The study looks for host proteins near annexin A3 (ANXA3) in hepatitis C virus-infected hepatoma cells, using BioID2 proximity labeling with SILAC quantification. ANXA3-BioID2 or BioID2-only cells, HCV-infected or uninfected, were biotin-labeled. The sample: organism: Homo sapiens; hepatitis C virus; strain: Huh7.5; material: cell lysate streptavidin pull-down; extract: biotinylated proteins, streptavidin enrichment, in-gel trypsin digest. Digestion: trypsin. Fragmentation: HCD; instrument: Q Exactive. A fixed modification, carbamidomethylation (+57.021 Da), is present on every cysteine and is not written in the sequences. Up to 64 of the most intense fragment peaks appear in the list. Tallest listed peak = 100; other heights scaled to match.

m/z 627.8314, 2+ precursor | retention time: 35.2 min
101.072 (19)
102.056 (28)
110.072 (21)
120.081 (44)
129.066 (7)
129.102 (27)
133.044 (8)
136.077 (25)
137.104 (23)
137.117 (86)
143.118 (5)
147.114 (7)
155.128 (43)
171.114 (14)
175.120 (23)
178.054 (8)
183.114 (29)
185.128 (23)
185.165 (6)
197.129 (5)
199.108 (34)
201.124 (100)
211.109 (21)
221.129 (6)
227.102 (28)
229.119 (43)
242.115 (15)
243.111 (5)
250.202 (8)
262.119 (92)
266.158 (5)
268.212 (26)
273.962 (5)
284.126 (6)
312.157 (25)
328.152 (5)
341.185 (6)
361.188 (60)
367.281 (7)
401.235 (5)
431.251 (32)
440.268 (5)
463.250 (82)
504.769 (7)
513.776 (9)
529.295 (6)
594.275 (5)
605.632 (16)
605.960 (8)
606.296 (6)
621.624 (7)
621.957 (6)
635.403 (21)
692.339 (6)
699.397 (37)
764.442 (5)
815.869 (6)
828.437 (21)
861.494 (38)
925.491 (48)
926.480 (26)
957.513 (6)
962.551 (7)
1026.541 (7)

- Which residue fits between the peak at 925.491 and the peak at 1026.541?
  Subtraction gives 101.050, which matches the residue mass of threonine (T) (101.048).

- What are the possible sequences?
  1) EVTPEGLQM[Oxidation]VK[Label:13C(6)15N(2)] (99%)

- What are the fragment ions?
  immonium Q at 101.072, a1 at 102.056, y1-H2O at 137.117, y1 at 155.128, a2 at 201.124, b2-H2O at 211.109, b2 at 229.119, int PEG at 284.126, b3-H2O at 312.157, int TPE at 328.152, y3 at 401.235, y8-CH4SO(2+) at 431.251, y8(2+) at 463.250, y9-H2O(2+) at 504.769, y9(2+) at 513.776, y4 at 529.295, y6-CH4SO at 635.403, y6 at 699.397, y7-CH4SO at 764.442, y7 at 828.437, y8-CH4SO at 861.494, y8 at 925.491, y9 at 1026.541

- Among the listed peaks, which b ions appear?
  b2.

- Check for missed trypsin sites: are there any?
  There are none.